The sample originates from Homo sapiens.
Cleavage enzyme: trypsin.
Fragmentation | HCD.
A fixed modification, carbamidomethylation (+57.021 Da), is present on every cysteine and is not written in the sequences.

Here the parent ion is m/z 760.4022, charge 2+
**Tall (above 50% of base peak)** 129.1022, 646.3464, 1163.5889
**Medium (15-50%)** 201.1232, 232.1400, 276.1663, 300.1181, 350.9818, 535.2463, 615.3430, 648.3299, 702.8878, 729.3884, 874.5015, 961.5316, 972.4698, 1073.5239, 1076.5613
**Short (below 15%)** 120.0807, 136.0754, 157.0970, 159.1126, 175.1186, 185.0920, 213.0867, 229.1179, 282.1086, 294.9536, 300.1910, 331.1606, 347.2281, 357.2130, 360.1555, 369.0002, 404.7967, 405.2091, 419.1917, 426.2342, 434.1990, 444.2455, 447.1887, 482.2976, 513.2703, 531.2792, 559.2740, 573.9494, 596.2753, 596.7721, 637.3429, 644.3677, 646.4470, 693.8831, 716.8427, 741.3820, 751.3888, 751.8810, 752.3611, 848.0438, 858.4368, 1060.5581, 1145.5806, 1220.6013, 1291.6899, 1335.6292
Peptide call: DIKSDSILLTSDGR [almost certain, 99%]
Explained intensity: 52%; Species: Homo sapiens; Measured neutral mass: 1518.790 Da; Order not shown by the fragments: S11-D12
Peak assignments:
m/z 175.12: y1
m/z 201.12: a2
m/z 229.12: b2
m/z 232.14: y2
m/z 331.16: int KSD
m/z 357.21: b3
m/z 426.23: b4-H2O
m/z 434.20: y4
m/z 444.25: b4
m/z 531.28: a5
m/z 535.25: y5
m/z 559.27: b5
m/z 637.34: y12-H2O(2+)
m/z 646.35: y12(2+)
m/z 648.33: y6
m/z 693.88: y13-H2O(2+)
m/z 702.89: y13(2+)
m/z 741.38: b7-H2O
m/z 751.39: parent-H2O(2+)
m/z 751.88: parent-NH3(2+)
m/z 874.50: y8
m/z 961.53: y9
m/z 1076.56: y10
m/z 1145.58: y11-H2O
m/z 1163.59: y11
m/z 1291.69: y12